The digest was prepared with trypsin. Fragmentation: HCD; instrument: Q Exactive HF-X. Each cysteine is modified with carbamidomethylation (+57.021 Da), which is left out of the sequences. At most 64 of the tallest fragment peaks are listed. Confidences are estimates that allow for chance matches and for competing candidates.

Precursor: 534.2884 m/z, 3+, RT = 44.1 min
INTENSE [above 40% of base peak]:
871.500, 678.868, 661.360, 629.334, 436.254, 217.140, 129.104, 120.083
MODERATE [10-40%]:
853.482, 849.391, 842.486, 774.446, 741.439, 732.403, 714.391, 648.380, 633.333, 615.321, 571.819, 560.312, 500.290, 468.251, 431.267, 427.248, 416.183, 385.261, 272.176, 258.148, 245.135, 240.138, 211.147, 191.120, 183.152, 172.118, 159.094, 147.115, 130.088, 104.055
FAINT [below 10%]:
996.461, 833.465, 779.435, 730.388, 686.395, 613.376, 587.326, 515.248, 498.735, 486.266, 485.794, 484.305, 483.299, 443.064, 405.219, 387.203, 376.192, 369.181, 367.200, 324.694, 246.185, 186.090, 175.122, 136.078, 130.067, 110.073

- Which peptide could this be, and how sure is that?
  * MIVN(deam)GDKTQIDLPR | 99%

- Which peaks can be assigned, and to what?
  [(104.055, "immonium M"), (175.122, "y1"), (217.140, "a2"), (245.135, "b2"), (272.176, "y2"), (385.261, "y3"), (416.183, "internal N(deam)GDK"), (485.794, "y8++"), (500.290, "y4"), (571.819, "y10++"), (613.376, "y5"), (629.334, "y11++"), (678.868, "y12++"), (741.439, "y6"), (842.486, "y7")]

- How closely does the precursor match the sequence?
  The theoretical m/z is 534.2836, which gives an error of +8.9 ppm.

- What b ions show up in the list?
  b2.

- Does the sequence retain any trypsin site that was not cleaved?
  Cleavage did not occur after K7; the total is 1.